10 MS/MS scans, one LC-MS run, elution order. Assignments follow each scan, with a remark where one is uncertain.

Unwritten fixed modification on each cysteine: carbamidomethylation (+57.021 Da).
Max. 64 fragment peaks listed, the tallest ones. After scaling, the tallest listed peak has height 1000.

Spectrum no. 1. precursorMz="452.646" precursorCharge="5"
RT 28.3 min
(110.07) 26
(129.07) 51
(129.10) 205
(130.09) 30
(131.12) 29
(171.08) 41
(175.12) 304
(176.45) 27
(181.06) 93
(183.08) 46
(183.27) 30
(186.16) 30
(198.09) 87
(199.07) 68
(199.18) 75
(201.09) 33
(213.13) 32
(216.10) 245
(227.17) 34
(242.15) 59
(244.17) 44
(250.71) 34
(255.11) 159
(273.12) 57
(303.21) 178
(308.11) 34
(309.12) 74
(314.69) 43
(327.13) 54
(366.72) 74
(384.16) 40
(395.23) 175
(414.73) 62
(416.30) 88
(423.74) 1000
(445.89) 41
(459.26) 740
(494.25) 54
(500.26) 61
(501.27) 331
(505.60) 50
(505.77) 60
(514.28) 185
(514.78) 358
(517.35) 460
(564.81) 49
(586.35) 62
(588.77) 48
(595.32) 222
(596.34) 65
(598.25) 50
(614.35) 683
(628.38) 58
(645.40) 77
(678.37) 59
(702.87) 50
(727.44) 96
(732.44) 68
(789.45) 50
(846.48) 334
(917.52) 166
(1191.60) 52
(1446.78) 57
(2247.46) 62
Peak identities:
175.12 → y1 +R
303.21 → y2 +K
416.30 → y3 +L
517.35 → y4 +T
645.40 → y5 +Q
732.44 → y6 +S
366.72 → y6^2+
789.45 → y7 +G
395.23 → y7^2+
846.48 → y8 +G
423.74 → y8^2+
917.52 → y9 +A
459.26 → y9^2+
595.32 → y12^2+ +GSQ
702.87 → y14^2+ +SQ
501.27 → b5
614.35 → b6 +L
727.44 → b7 +L
628.38 → y5-17
314.69 → y5-17^2+
414.73 → y8-18^2+
514.28 → y10-18^2+
514.78 → y10-17^2+
213.13 → b2-17
596.34 → b6-18
586.35 → a6
129.07 → internal-AG
183.08 → internal-AE-18
198.09 → internal-QS-18
199.18 → internal-LL-28
201.09 → internal-AE
216.10 → internal-QS
227.17 → internal-LL
242.15 → internal-LQ
255.11 → internal-SQG-18
273.12 → internal-SQG
Best candidate: KTAAELLQSQGSQAGGSQTLKR
Assignment confidence: 0.99
Other candidates: -
PTMs: none
Source protein: Septin-6 (SEPTIN6, Q14141)
Residues: 400-421
Taxon: Homo sapiens

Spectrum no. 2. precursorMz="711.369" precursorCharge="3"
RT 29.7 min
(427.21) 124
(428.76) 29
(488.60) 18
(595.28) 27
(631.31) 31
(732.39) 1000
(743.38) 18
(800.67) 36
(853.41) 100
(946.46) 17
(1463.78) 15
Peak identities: none made
Best candidate: TAAELLQ[+0.9840]SQGSQAGGSQTLKR
Assignment confidence: 0.15
Other candidates: TAAELLQSQ[+0.9840]GSQAGGSQTLKR, probability 0.15; TAAELLQSQGSQAGGSQ[+0.9840]TLKR, probability 0.15; TAAELLQSQGSQ[+0.9840]AGGSQTLKR, probability 0.15

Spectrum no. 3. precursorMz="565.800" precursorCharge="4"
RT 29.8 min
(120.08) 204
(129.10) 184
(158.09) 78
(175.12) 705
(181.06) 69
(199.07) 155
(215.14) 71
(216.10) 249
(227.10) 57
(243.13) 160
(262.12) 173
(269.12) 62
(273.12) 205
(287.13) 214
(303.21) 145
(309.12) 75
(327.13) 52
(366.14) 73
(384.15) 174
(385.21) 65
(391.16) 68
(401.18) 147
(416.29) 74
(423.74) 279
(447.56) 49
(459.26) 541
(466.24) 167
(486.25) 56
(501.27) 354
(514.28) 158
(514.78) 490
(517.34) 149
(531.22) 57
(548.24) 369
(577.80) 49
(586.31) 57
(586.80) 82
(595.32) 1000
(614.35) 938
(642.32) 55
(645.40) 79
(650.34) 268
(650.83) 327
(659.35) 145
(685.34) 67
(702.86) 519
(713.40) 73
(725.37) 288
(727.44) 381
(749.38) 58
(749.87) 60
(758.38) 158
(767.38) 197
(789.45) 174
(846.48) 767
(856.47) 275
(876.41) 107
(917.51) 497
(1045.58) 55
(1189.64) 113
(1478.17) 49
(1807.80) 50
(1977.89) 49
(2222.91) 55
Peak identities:
175.12 → y1 +R
303.21 → y2 +K
416.29 → y3 +L
517.34 → y4 +T
645.40 → y5 +Q
789.45 → y7 +GS
846.48 → y8 +G
423.74 → y8^2+
917.51 → y9 +A
459.26 → y9^2+
1045.58 → y10 +Q
1189.64 → y12 +GS
595.32 → y12^2+
659.35 → y13^2+ +Q
702.86 → y14^2+ +S
767.38 → y15^2+ +Q[+0.9840]
501.27 → b5
614.35 → b6 +L
727.44 → b7 +L
856.47 → b8 +Q[+0.9840]
158.09 → y1-17
514.28 → y10-18^2+
514.78 → y10-17^2+
586.31 → y12-18^2+
586.80 → y12-17^2+
650.34 → y13-18^2+
650.83 → y13-17^2+
758.38 → y15-18^2+
215.14 → internal-TL
216.10 → internal-SQ
243.13 → internal-EL
269.12 → internal-SQA-18
273.12 → internal-SQG
287.13 → internal-SQA
385.21 → internal-AAEL
401.18 → internal-QGSQ
Best candidate: KTAAELLQ[+0.9840]SQGSQAGGSQTLKR
Assignment confidence: 0.99
Other candidates: -
PTMs: deamidation on Q8
Source protein: Septin-6 (SEPTIN6, Q14141)
Residues: 400-421
Taxon: Homo sapiens

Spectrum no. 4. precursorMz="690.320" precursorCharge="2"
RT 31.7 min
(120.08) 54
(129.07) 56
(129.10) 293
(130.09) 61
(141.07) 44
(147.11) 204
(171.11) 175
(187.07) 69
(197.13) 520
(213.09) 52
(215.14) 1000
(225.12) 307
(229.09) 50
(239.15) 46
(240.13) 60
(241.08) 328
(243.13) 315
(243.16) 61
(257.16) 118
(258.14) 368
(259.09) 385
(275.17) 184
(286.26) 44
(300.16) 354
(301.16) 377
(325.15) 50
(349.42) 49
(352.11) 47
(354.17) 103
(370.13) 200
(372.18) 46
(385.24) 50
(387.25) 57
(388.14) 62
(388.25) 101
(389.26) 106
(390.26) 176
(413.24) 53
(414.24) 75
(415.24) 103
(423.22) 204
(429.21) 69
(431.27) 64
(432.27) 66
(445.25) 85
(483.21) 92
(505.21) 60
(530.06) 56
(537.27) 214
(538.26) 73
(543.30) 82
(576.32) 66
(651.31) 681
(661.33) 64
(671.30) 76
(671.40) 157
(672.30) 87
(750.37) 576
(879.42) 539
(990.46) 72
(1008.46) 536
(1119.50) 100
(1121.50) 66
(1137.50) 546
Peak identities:
147.11 → y1 +K
275.17 → y2 +Q
537.27 → y4 +N[+0.9840]F
651.31 → y5 +N
750.37 → y6 +V
879.42 → y7 +E
1008.46 → y8 +E
1137.50 → y9 +E
243.13 → b2 +EL
372.18 → b3 +E
129.10 → y1-18
130.09 → y1-17
257.16 → y2-18
258.14 → y2-17
990.46 → y8-18
1119.50 → y9-18
225.12 → b2-18
354.17 → b3-18
483.21 → b4-18
215.14 → a2
241.08 → internal-EE-18
259.09 → internal-EE
120.08 → immonium F
Best candidate: ELEEEVNN[+0.9840]FQK
Assignment confidence: 0.75
Other candidates: ELEEEVNNFQ[+0.9840]K, probability 0.20
Source protein: Septin-11 (SEPTIN11, Q9NVA2)
Residues: 387-397
Taxon: Homo sapiens

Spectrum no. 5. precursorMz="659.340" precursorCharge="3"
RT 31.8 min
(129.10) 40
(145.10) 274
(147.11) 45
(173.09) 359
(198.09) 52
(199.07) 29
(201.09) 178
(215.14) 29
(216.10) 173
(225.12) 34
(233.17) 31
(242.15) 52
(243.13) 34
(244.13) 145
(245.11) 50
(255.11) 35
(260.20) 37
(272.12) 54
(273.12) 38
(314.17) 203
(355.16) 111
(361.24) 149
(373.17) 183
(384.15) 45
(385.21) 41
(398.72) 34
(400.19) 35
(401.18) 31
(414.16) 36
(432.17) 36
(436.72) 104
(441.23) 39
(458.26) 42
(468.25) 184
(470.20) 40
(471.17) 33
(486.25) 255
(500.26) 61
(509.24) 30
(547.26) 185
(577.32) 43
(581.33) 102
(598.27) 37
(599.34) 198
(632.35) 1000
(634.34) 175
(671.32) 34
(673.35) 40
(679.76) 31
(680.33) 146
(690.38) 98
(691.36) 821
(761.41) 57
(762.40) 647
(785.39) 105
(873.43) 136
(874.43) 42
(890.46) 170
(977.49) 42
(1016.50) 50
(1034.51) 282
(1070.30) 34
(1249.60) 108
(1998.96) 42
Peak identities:
147.11 → y1 +K
260.20 → y2 +L
361.24 → y3 +T
577.32 → y5 +SQ[+0.9840]
634.34 → y6 +G
691.36 → y7 +G
762.40 → y8 +A
890.46 → y9 +Q
977.49 → y10 +S
1034.51 → y11 +G
1249.60 → y13 +SQ
173.09 → b2 +TA
244.13 → b3 +A
373.17 → b4 +E
486.25 → b5 +L
599.34 → b6 +L
129.10 → y1-18
673.35 → y7-18
873.43 → y9-17
436.72 → y9-18^2+
1016.50 → y11-18
680.33 → y14-18^2+
355.16 → b4-18
468.25 → b5-18
581.33 → b6-18
145.10 → a2
458.26 → a5
198.09 → internal-QS-18
201.09 → internal-AE
215.14 → internal-TL
216.10 → internal-QS
225.12 → internal-EL-18
242.15 → internal-LQ
243.13 → internal-EL
255.11 → internal-SQG-18
272.12 → internal-AAE
273.12 → internal-SQG
314.17 → internal-AEL
385.21 → internal-AAEL
401.18 → internal-QSQG
Best candidate: TAAELLQSQGSQAGGSQ[+0.9840]TLK
Assignment confidence: 0.90
Other candidates: -
PTMs: deamidation on Q17
Source protein: Septin-6 (SEPTIN6, Q14141)
Residues: 401-420
Taxon: Homo sapiens

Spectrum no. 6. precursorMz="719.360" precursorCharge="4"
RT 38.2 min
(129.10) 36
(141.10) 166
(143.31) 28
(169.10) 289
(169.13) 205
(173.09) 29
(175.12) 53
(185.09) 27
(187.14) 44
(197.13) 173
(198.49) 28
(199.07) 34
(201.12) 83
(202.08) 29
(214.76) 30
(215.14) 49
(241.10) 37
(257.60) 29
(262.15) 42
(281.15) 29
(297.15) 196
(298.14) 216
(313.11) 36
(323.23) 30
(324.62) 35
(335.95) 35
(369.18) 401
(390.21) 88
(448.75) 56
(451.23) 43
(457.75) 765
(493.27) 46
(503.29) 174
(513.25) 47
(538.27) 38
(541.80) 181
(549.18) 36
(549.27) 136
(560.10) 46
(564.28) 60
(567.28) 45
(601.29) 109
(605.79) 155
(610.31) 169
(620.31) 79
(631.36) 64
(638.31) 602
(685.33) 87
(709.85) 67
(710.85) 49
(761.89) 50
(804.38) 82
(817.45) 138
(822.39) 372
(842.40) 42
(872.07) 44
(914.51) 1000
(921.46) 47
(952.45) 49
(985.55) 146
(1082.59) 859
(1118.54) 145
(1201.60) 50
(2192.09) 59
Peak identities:
175.12 → y1 +R
262.15 → y2 +S
390.21 → y3 +Q
503.29 → y4 +L
631.36 → y5 +Q
817.45 → y7 +VS
914.51 → y8 +P
457.75 → y8^2+
985.55 → y9 +A
493.27 → y9^2+
1082.59 → y10 +P
541.80 → y10^2+
169.10 → b2 +PA
298.14 → b3 +E
369.18 → b4 +A
567.28 → b6 +PT
638.31 → b7 +A
822.39 → b9 +PS
1118.54 → b12 +PAQ
448.75 → y8-18^2+
549.27 → b6-18
620.31 → b7-18
804.38 → b9-18
1201.60 → b13-18
141.10 → a2
169.13 → internal-PV-28
173.09 → internal-TA
185.09 → internal-PS
187.14 → internal-TL-28
197.13 → internal-PV
202.08 → internal-NS
215.14 → internal-TL
297.15 → internal-PAQ
Best candidate: PAEAPTAPSPAQTLENSEPAPVSQLQSR with an M+1 precursor
Assignment confidence: 0.55
Other candidates: PAEAPTAPSPAQTLEN[+0.9840]SEPAPVSQLQSR, probability 0.30
Source protein: Septin-9 (SEPTIN9, Q9UHD8)
Residues: 195-222
Taxon: Homo sapiens

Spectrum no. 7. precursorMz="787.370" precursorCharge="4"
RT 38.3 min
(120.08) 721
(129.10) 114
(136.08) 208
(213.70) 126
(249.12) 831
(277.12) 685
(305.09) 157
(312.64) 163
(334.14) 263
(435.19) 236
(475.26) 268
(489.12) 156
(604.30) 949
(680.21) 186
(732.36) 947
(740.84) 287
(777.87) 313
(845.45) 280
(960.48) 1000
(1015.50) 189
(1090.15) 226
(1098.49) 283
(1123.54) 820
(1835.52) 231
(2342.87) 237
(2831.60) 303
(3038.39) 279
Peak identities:
475.26 → y4
604.30 → y5 +E
732.36 → y6 +Q
845.45 → y7 +L
960.48 → y8 +D
1123.54 → y9 +Y
277.12 → b2 +FE
334.14 → b3 +G
435.19 → b8^2+
1098.49 → b10 +TQ
740.84 → b14^2+
249.12 → a2
120.08 → immonium F
136.08 → immonium Y
Best candidate: FEGEPATHTQPGVQ[+0.9840]LQSNTYDLQESNVR
Assignment confidence: 0.70
Other candidates: FEGEPATHTQPGVQLQ[+0.9840]SNTYDLQESNVR, probability 0.10; FEGEPATHTQPGVQLQSN[+0.9840]TYDLQESNVR, probability 0.10
Source protein: Septin-6 (SEPTIN6, Q14141)
Residues: 67-94
Taxon: Homo sapiens

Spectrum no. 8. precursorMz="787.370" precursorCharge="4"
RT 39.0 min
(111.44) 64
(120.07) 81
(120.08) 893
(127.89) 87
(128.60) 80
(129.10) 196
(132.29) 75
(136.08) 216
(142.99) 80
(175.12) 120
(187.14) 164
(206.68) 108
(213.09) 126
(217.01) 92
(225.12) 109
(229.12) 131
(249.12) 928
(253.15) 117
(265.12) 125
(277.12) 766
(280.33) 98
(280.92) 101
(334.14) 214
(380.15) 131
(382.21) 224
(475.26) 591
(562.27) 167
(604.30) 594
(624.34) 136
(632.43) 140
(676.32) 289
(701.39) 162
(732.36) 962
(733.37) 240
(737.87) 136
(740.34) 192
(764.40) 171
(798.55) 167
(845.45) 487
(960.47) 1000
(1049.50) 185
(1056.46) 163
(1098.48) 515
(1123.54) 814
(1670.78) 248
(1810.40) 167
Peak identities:
175.12 → y1 +R
475.26 → y4 +SNV
604.30 → y5 +E
732.36 → y6 +Q
845.45 → y7 +L
960.47 → y8 +D
1123.54 → y9 +Y
562.27 → y9^2+
277.12 → b2 +FE
334.14 → b3 +G
1098.48 → b10
676.32 → b13^2+ +PGV
740.34 → b14^2+ +Q
249.12 → a2
1049.50 → precursor^3+
229.12 → internal-DL
265.12 → internal-TY
382.21 → internal-QPGV
120.08 → immonium F
136.08 → immonium Y
Best candidate: FEGEPATHTQPGVQLQ[+0.9840]SNTYDLQESNVR
Assignment confidence: 0.40
Other candidates: FEGEPATHTQPGVQLQSN[+0.9840]TYDLQESNVR, probability 0.40; FEGEPATHTQPGVQ[+0.9840]LQSNTYDLQESNVR, probability 0.05; FEGEPATHTQPGVQLQSNTYDLQESNVR with an M+1 precursor, probability 0.05
Source protein: Septin-6 (SEPTIN6, Q14141)
Residues: 67-94
Taxon: Homo sapiens

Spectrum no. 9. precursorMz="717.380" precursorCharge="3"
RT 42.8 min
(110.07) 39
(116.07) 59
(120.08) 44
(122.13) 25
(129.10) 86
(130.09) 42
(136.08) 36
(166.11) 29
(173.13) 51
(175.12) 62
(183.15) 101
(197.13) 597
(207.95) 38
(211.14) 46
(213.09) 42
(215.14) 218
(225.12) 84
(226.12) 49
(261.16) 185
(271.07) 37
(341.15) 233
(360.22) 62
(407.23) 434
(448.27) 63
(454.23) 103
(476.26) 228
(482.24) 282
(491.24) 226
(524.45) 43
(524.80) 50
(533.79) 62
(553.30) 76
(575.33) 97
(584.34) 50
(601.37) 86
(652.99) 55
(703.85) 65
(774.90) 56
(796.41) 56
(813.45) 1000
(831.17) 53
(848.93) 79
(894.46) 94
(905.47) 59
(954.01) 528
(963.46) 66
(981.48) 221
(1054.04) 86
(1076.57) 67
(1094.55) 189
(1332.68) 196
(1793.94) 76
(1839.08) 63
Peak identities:
261.16 → y2 +NK
360.22 → y3 +V
601.37 → y5 +QL
813.45 → y7 +PD
407.23 → y7^2+
1332.68 → y12
848.93 → y16^2+
905.47 → y17^2+ +L
954.01 → y18^2+ +P
129.10 → y1-18
130.09 → y1-17
584.34 → y5-17
796.41 → y7-17
226.12 → b2-18
183.15 → internal-PL-28
197.13 → internal-VP
211.14 → internal-PL
213.09 → internal-PD
341.15 → internal-PDQ
454.23 → internal-LPDQ
476.26 → internal-PLAGH
553.30 → internal-PDQLV
575.33 → internal-PLAGHV
110.07 → immonium H
120.08 → immonium F
Best candidate: [+43.0058]-TVPLAGHVGFDSLPDQLVNK
Assignment confidence: 0.90
Other candidates: -
PTMs: carbamylation on the N-terminus
Source protein: Septin-6 (SEPTIN6, Q14141)
Residues: 16-35
Taxon: Homo sapiens

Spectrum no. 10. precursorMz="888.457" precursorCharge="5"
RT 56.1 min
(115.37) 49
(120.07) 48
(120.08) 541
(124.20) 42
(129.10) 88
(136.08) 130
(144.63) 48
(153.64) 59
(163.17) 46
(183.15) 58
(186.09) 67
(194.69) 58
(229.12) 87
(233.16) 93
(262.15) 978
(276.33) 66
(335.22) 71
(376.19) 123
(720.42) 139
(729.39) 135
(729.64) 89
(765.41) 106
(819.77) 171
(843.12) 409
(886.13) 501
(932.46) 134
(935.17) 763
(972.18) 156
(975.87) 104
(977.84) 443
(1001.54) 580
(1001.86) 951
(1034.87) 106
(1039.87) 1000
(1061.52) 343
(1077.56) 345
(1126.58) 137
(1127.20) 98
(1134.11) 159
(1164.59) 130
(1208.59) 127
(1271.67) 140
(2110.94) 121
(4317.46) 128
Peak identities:
262.15 → y2 +SR
843.12 → y20^3+
886.13 → y21^3+ +E
935.17 → y22^3+ +F
977.84 → y23^3+ +Q
1001.54 → y24^3+ +A
1039.87 → y25^3+ +D
1077.56 → y26^3+ +I
1126.58 → y27^3+ +F
932.46 → b8
1061.52 → b9 +E
1208.59 → b10 +F
229.12 → internal-VE
376.19 → internal-VEF
120.08 → immonium F
136.08 → immonium Y
Best candidate: EDSYKPIVEFIDAQFEAYLQEELKIRRVLHTYHDSR
Assignment confidence: 0.90
Other candidates: -
PTMs: none
Source protein: Septin-6 (SEPTIN6, Q14141)
Residues: 112-147
Taxon: Homo sapiens

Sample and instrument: Sample origin: Homo sapiens. Proteolysis was carried out with trypsin. Fragmentation was carried out by HCD.